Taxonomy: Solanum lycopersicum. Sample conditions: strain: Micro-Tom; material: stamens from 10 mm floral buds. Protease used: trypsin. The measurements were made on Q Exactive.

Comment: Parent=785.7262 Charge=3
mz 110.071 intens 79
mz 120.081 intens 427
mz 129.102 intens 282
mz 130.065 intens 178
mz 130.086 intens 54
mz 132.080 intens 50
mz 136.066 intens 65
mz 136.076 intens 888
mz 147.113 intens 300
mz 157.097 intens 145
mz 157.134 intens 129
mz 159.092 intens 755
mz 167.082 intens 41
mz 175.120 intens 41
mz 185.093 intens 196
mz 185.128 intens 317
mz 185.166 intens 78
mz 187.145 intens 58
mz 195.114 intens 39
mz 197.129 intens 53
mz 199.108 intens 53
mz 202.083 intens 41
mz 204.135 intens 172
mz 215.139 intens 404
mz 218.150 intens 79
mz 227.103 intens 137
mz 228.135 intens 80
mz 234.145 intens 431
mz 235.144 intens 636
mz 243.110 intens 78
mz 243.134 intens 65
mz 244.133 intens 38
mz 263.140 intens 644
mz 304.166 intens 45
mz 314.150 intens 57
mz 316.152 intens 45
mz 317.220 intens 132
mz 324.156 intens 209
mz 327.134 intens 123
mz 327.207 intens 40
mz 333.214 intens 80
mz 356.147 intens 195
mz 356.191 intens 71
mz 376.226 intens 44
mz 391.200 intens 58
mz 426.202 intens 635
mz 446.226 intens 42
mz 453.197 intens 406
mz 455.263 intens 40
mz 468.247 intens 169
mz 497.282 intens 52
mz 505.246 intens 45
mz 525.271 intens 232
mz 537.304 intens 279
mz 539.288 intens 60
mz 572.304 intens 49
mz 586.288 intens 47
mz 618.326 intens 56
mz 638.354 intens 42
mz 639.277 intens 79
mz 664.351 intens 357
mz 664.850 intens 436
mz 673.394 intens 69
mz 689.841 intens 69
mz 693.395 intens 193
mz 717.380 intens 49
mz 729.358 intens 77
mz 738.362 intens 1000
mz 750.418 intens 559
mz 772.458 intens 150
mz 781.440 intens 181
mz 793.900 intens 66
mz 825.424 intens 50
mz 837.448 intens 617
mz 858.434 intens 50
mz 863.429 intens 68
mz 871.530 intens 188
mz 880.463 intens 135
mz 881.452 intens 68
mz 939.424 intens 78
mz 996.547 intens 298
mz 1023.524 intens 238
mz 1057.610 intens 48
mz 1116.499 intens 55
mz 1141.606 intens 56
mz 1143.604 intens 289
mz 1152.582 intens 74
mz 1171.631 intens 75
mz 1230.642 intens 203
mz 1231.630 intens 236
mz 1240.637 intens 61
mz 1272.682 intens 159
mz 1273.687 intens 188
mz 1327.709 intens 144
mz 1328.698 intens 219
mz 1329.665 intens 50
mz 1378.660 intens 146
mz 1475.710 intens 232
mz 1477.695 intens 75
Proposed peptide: VYYVLNQPPEEWSGGVGFVSK (confidence 99%)
Formula: C111H159N25O32; Matched intensity: 62%; Backbone bonds with an ion: 15 of 20; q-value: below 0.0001
Annotated peaks:
immonium F	120.081
y1-H2O	129.102
y1-NH3	130.086
immonium Y	136.076
y1	147.113
internal GV	157.097
immonium W	159.092
internal PP	195.114
internal PE-CO	199.108
internal SGG	202.083
internal PE	227.103
internal LN	228.135
y2	234.145
a2	235.144
internal NQ	243.110
b2	263.140
internal VGF	304.166
internal PPE	324.156
internal YY	327.134
y3	333.214
internal PEE	356.147
internal LNQ	356.191
internal YVL	376.226
internal GFVS	391.200
b3	426.202
internal PPEE	453.197
internal VLNQ	455.263
b4	525.271
y5	537.304
internal YYVL	539.288
b5	638.354
internal PPEEW	639.277
y13++	689.841
y7	693.395
y14-H2O++	729.358
y14++	738.362
y8	750.418
y9	837.448
b7-NH3	863.429
b7	880.463
y10	1023.524
y11	1152.582
y13	1378.660
y14	1475.710
Likely also present: IALTDNAVVEQVLGK (2+, m/z 785.45): b2 185.128, y2 204.135, y3 317.220, y7 772.458, y8 871.530, y11 1171.631, y12 1272.682